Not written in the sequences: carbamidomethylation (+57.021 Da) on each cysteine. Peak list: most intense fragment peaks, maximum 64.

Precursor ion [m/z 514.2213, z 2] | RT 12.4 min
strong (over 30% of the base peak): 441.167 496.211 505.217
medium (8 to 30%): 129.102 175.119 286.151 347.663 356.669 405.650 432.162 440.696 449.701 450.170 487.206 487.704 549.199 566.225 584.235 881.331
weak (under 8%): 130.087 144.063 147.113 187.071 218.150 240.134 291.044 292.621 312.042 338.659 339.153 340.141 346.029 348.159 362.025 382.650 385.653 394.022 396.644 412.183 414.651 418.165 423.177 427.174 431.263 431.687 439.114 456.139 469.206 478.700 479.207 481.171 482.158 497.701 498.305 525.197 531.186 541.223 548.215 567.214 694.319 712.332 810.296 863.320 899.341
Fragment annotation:
147.113,y1
218.150,y2
431.263,y5
584.235,y6
292.621,y6 2+
712.332,y7
356.669,y7 2+
449.701,y9 2+
187.071,b2
810.296,b8
405.650,b8 2+
881.331,b9
441.167,b9 2+
129.102,y1-H2O
130.087,y1-NH3
566.225,y6-H2O
567.214,y6-NH3
694.319,y7-H2O
347.663,y7-H2O 2+
348.159,y7-NH3 2+
412.183,y8-H2O 2+
440.696,y9-H2O 2+
396.644,b8-H2O 2+
863.320,b9-H2O
432.162,b9-H2O 2+
505.217,precursor-H2O 2+
482.158,int EKD(ca)A
Best match: EGEKDAAAAK, carrying a calcium ion in place of two protons (+37.947 Da) at an undetermined site
Posterior probability: 0.90
Protein: Brain acid soluble protein 1 (BASP1, P80723); Protein's organism: Homo sapiens

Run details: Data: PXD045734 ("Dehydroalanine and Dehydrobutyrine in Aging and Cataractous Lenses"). The material is from Homo sapiens. Experimental condition: material: lens fiber cells; extract: urea-insoluble fraction. Proteolytic enzyme: trypsin. Fragmentation was carried out by HCD, with Q Exactive as the instrument.